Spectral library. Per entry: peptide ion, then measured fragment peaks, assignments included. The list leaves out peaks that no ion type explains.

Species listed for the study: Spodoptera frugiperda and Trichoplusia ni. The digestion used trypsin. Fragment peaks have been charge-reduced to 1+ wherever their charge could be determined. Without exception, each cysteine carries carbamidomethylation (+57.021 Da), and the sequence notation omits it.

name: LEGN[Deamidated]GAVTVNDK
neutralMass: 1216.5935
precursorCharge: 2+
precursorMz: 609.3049
masses: [129.066,129.102,130.087,147.113,159.077,169.061,171.113,173.129,183.113,187.072,201.123,202.082,215.139,228.134,230.078,243.134,244.094,262.140,300.156,301.112,359.156,376.183,475.252,576.298,675.368,746.407,803.426,918.455,975.475,1104.517]
heights: [4,21,14,25,4,4,5,8,4,4,11,5,100,6,6,38,5,16,6,6,11,39,20,44,22,6,20,9,32,7]
annotation: ["internal GA","y1-H2O","y1-NH3","y1","internal EG-CO","internal EG-H2O","internal AV","internal VT-CO","internal VT-H2O","internal EG","internal VT","internal ND-CO","a2","internal GAV","internal ND","b2","internal N[Deamidated]GA","y2","b3","internal GN[Deamidated]GA","y3-NH3","y3","y4","y5","y6","y7","y8","y9","y10","y11"]
Assignment confidence: 0.99